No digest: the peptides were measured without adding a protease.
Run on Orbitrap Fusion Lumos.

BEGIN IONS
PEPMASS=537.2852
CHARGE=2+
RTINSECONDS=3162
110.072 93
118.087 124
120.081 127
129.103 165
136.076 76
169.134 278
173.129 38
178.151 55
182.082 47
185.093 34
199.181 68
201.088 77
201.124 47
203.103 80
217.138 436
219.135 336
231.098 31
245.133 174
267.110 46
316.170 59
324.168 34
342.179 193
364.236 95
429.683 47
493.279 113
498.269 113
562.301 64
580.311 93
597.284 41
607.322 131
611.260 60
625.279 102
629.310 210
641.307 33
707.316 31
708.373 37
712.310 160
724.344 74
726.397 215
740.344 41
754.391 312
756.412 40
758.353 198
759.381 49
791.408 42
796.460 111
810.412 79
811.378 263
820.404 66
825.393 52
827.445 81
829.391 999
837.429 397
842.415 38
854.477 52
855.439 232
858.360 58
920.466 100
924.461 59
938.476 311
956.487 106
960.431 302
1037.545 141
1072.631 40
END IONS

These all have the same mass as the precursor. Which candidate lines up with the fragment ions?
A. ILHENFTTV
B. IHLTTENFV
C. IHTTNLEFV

Choose A, ILHENFTTV. Looking at matched b and y ions, we get 8 for A, 3 for B and 2 for C.

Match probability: 99%
Ion assignments: 110.07 -> Imm-H; 118.09 -> y1; 120.08 -> Imm-F; 185.09 -> internal TT-H2O; 199.18 -> a2; 201.12 -> y2-H2O; 203.10 -> internal TT; 219.14 -> y2; 267.11 -> internal HE; 364.24 -> b3; 493.28 -> b4; 607.32 -> b5; 726.40 -> a6; 754.39 -> b6; 827.45 -> a7; 829.39 -> y7-H2O; 837.43 -> b7-H2O; 855.44 -> b7; 938.48 -> b8-H2O; 956.49 -> b8